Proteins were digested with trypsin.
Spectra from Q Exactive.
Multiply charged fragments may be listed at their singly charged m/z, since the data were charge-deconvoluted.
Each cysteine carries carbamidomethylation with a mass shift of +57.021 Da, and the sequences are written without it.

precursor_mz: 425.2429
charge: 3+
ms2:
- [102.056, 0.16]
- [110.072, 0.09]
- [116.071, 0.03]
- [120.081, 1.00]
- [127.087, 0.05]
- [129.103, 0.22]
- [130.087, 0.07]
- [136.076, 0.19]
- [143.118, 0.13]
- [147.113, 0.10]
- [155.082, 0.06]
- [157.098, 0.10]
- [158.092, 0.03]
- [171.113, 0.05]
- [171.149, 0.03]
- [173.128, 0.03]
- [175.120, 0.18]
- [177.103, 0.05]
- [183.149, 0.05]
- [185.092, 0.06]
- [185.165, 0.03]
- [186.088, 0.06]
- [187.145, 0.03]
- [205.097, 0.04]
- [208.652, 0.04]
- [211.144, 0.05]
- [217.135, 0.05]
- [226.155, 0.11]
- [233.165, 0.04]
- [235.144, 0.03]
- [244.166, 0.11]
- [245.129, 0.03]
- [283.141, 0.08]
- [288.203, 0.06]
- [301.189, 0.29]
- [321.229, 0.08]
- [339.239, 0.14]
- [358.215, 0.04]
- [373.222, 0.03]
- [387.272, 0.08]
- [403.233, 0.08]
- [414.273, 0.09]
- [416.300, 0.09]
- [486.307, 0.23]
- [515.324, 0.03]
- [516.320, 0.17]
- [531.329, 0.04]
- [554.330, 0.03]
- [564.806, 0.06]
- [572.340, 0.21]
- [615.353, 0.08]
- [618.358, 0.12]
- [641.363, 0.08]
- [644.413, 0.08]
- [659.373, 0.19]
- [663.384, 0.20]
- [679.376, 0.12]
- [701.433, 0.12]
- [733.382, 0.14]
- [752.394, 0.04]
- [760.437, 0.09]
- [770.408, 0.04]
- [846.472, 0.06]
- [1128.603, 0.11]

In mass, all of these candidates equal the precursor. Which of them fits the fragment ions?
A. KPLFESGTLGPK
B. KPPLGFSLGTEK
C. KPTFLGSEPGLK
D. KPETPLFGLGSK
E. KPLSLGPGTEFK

Option A.

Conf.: very high
Ions assigned:
120.08	imm(F)
301.19	y3
486.31	b4
129.10	y1-H2O
572.34	y6
659.37	y7
102.06	imm(E)
339.24	b3
143.12	int(LG-CO)
244.17	y2
226.16	b2
1128.60	y11-NH3
147.11	y1
414.27	y4
615.35	b5
641.36	y7-H2O
321.23	b3-H2O
130.09	y1-NH3
564.81	y11-NH3^2
155.08	int(GP)
183.15	int(PL-CO)
211.14	int(PL)
171.11	int(LG)
127.09	int(GP-CO)
358.22	int(PLF)
770.41	y8-H2O
515.32	y5
235.14	b4-NH3^2
554.33	y6-H2O